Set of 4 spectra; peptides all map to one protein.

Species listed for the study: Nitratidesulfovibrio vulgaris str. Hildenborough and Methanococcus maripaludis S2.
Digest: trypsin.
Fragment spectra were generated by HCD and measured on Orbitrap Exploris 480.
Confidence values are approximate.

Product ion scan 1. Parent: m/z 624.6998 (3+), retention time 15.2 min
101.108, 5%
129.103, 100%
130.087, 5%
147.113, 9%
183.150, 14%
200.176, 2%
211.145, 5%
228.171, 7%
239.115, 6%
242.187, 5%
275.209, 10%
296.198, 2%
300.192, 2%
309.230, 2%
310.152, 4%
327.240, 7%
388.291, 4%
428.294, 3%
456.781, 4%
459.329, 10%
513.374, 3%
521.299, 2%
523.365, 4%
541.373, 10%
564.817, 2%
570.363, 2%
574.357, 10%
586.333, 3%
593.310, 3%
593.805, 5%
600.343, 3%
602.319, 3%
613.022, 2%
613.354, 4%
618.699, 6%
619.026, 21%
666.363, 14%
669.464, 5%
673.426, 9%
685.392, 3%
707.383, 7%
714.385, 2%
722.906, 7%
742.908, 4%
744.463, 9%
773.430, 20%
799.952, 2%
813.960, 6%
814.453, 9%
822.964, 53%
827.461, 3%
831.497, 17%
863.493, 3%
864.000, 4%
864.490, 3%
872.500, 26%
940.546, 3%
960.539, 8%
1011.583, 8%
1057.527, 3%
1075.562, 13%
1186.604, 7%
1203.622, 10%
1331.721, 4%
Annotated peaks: 101.108 -> a1+ | 129.103 -> y1-H2O+ | 130.087 -> y1-NH3+ | 147.113 -> y1+ | 200.176 -> a2+ | 211.145 -> b2-NH3+ | 228.171 -> b2+ | 242.187 -> int(IK) | 275.209 -> y2+ | 300.192 -> int(VVT) | 309.230 -> b3-H2O+ | 327.240 -> b3+ | 388.291 -> y3+ | 456.781 -> b8++ | 459.329 -> y4+ | 513.374 -> a5+ | 521.299 -> b9++ | 523.365 -> b5-H2O+ | 541.373 -> b5+ | 564.817 -> b10++ | 574.357 -> y5+ | 593.310 -> y11-H2O++ | 593.805 -> y11-NH3++ | 602.319 -> y11++ | 618.699 -> precursor-H2O+++ | 619.026 -> precursor-NH3+++ | 666.363 -> y12++ | 669.464 -> b6+ | 673.426 -> y6+ | 707.383 -> b13++ | 722.906 -> y13++ | 742.908 -> b14++ | 744.463 -> y7+ | 773.430 -> y14++ | 813.960 -> y15-H2O++ | 822.964 -> y15++ | 831.497 -> y8+ | 863.493 -> b16++ | 864.000 -> b16++ isotope | 872.500 -> y16++ | 960.539 -> y9+ | 1075.562 -> y10+ | 1186.604 -> y11-NH3+ | 1203.622 -> y11+ | 1331.721 -> y12+
Call: KVVTIKQDESAVDALKK
ID confidence: 99%
Runners-up: none found

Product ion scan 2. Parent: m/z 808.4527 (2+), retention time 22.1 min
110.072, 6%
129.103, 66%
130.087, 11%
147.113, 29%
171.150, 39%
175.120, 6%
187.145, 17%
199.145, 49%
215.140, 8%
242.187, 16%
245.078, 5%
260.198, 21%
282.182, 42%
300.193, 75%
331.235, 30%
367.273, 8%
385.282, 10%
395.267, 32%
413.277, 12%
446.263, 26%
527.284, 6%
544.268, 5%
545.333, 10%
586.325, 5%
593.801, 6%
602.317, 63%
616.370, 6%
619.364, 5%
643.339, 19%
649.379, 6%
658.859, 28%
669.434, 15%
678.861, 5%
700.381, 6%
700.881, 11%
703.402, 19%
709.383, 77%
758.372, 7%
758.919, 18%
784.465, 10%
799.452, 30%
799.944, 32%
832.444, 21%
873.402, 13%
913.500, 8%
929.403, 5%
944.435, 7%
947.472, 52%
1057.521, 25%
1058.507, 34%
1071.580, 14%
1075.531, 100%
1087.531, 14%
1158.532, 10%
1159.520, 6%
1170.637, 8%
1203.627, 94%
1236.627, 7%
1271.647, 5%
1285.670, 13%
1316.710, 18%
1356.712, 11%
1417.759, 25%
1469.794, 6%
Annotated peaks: 129.103 -> y1-H2O+ | 130.087 -> y1-NH3+ | 147.113 -> y1+ | 171.150 -> a2+ | 187.145 -> int(TI-CO) | 199.145 -> b2+ | 215.140 -> int(TI) | 242.187 -> y2-H2O+ | 245.078 -> int(DE) | 260.198 -> y2+ | 282.182 -> b3-H2O+ | 300.193 -> b3+ | 331.235 -> y3+ | 385.282 -> a4+ | 395.267 -> b4-H2O+ | 413.277 -> b4+ | 446.263 -> y4+ | 527.284 -> b10-H2O++ | 545.333 -> y5+ | 593.801 -> y11-NH3++ | 602.317 -> y11++ | 616.370 -> y6+ | 643.339 -> b12++ | 658.859 -> y12++ | 669.434 -> b6+ | 678.861 -> b13++ | 700.381 -> y13-H2O++ | 703.402 -> y7+ | 709.383 -> y13++ | 758.919 -> y14++ | 784.465 -> b7+ | 799.452 -> precursor-H2O++ | 799.944 -> precursor-NH3++ | 832.444 -> y8+ | 913.500 -> b8+ | 947.472 -> y9+ | 1057.521 -> y10-H2O+ | 1058.507 -> y10-NH3+ | 1071.580 -> b10+ | 1075.531 -> y10+ | 1170.637 -> b11+ | 1203.627 -> y11+ | 1285.670 -> b12+ | 1316.710 -> y12+ | 1356.712 -> b13+ | 1417.759 -> y13+ | 1469.794 -> b14+
Call: VVTIKQDESAVDALK
ID confidence: 99%
Runners-up: none found

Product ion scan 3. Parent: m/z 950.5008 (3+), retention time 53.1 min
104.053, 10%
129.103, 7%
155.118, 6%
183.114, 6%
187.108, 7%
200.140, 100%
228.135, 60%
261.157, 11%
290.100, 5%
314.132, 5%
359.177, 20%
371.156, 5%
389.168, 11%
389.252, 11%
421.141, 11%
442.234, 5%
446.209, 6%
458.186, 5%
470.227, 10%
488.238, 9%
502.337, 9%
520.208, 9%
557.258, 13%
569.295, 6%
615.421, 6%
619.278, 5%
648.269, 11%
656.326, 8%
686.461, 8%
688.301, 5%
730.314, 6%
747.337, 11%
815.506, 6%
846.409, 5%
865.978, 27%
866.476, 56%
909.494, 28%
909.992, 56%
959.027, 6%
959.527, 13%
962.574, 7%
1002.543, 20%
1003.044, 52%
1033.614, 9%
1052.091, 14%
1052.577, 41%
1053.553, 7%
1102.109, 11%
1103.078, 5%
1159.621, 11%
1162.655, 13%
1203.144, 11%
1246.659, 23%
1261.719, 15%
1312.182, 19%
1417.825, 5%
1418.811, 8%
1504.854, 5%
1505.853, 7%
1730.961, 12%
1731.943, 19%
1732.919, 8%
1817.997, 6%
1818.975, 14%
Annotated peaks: 104.053 -> Imm-M | 129.103 -> y1-H2O+ | 187.108 -> int(VS) | 200.140 -> a2+ | 228.135 -> b2+ | 261.157 -> y2+ | 290.100 -> int(SSD) | 359.177 -> b3+ | 371.156 -> int(PESG) | 389.168 -> int(SSDV) | 389.252 -> y3+ | 421.141 -> int(MSSD) | 446.209 -> b4+ | 470.227 -> int(PESGV) | 502.337 -> y4+ | 569.295 -> int(PESGVV) | 615.421 -> y5+ | 648.269 -> b6+ | 686.461 -> y6+ | 730.314 -> b7-NH3+ | 747.337 -> b7+ | 815.506 -> y7+ | 846.409 -> b8+ | 865.978 -> y16++ | 909.494 -> y17++ | 909.992 -> y17++ isotope | 959.027 -> y18++ | 959.527 -> y18++ isotope | 962.574 -> y8+ | 1002.543 -> y19++ | 1033.614 -> y9+ | 1052.091 -> y20++ | 1162.655 -> y10+ | 1261.719 -> y11+ | 1417.825 -> y13+ | 1504.854 -> y14+ | 1505.853 -> y14+ isotope | 1730.961 -> y16+ | 1817.997 -> y17+
Call: NIMSSDVVSVSPESGVVEAFEALLKNK
ID confidence: 99%
Runners-up: none found

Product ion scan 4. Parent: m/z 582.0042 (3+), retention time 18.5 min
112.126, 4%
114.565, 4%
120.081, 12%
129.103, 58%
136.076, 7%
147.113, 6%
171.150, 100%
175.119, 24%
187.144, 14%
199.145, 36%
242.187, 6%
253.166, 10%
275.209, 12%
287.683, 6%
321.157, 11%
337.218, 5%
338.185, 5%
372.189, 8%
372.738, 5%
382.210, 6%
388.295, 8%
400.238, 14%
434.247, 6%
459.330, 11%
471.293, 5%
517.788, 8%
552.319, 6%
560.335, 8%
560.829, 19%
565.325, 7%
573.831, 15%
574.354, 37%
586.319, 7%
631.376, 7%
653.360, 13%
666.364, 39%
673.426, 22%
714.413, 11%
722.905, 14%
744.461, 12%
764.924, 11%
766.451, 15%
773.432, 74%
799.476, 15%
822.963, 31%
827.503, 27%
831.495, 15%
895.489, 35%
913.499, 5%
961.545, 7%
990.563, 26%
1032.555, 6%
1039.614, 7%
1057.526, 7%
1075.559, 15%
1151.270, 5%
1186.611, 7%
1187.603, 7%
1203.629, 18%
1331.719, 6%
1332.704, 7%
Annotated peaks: 129.103 -> y1-H2O+ | 147.113 -> y1+ | 171.150 -> a2+ | 199.145 -> b2+ | 242.187 -> int(IK) | 275.209 -> y2+ | 287.683 -> y5++ | 337.218 -> y6++ | 372.189 -> int(KQD) | 372.738 -> y7++ | 388.295 -> y3+ | 459.330 -> y4+ | 471.293 -> int(TIKQ) | 574.354 -> y5+ | 666.364 -> y12++ | 673.426 -> y6+ | 722.905 -> y13++ | 744.461 -> y7+ | 764.924 -> y14-NH3++ | 766.451 -> b7-H2O+ | 773.432 -> y14++ | 822.963 -> y15++ | 831.495 -> y8+ | 895.489 -> b8-H2O+ | 913.499 -> b8+ | 1075.559 -> y10+ | 1186.611 -> y11-NH3+ | 1203.629 -> y11+ | 1331.719 -> y12+
Call: VVTIKQDESAVDALKK
ID confidence: 99%
Runners-up: none found
Likely also present: LREITTIYR, charge 2, m/z 582.84; its peaks: 175.119 -> y1+ | 338.185 -> y2+ | 552.319 -> y4+ | 653.360 -> y5+ | 714.413 -> b6+ | 827.503 -> b7+ | 990.563 -> b8+

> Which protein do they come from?
Conserved hypothetical archaeal protein with 2 CBS domains (MMP0407, Q6M064, Methanococcus maripaludis).

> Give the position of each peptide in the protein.
NIMSSDVVSVSPESGVVEAFEALLKNK (11-37), KVVTIKQDESAVDALKK (81-97), VVTIKQDESAVDALK (82-96), VVTIKQDESAVDALKK (82-97).

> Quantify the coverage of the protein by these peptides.
Residue count: 44 covered of 137 total (32%).